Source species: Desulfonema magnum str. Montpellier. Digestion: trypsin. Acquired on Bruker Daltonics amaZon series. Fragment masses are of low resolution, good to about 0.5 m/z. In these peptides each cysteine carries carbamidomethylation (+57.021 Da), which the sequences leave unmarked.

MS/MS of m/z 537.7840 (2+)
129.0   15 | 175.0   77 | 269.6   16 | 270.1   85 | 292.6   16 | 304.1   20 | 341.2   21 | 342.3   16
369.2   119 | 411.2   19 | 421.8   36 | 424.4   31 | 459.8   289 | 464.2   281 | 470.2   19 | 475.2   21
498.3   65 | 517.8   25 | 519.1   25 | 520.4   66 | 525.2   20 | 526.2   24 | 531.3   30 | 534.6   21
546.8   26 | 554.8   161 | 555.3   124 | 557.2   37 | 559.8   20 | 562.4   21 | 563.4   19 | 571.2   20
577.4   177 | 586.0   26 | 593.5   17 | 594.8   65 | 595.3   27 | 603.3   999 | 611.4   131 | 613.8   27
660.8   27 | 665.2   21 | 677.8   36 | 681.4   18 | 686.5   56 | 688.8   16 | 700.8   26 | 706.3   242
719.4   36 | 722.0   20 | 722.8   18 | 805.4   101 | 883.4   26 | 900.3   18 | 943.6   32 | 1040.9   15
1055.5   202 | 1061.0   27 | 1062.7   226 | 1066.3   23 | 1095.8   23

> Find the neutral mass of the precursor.
Neutral mass: 1073.553 Da; formula: (m/z − 1.00728) × 2.

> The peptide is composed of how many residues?
9 residues in total.

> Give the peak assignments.
175.0 -> y1; 304.1 -> y2; 464.2 -> y3; 577.4 -> y4; 706.3 -> y5; 805.4 -> y6; 459.8 -> y7²⁺; 270.1 -> b3; 369.2 -> b4; 498.3 -> b5; 611.4 -> b6; 883.4 -> b8-NH3

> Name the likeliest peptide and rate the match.
GVLVELCER [99%]

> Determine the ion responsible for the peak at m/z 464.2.
The identity of the m/z 464.2 peak is y3: the last 3 residues (CER), charge 1+.

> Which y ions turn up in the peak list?
y1, y2, y3, y4, y5, y6 and y7.